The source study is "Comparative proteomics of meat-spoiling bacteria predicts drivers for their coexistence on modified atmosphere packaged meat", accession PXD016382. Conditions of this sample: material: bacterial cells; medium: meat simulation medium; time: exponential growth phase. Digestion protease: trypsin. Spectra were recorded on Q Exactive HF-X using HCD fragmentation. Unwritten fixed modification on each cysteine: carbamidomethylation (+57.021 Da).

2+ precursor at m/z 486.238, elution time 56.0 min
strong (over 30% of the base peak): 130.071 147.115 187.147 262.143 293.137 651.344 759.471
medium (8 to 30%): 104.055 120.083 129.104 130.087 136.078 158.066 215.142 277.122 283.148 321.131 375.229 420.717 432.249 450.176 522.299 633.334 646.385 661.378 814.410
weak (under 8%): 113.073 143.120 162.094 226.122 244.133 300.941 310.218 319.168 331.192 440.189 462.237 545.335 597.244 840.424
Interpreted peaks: 147.115 [y_1] | 262.143 [y_2] | 375.229 [y_3] | 522.299 [y_4] | 651.344 [y_5] | 321.131 [b_2] | 450.176 [b_3] | 597.244 [b_4] | 129.104 [y_1-H2O] | 130.087 [y_1-NH3] | 244.133 [y_2-H2O] | 633.334 [y_5-H2O] | 293.137 [a_2] | 277.122 [internal FE] | 104.055 [imm M] | 120.083 [imm F]
Proposed sequence: (ac)-MFEFIDK
Estimated probability: 50%
Not ruled out: (ac)-MEFFIDK [25%]
Observed mass: 970.461 Da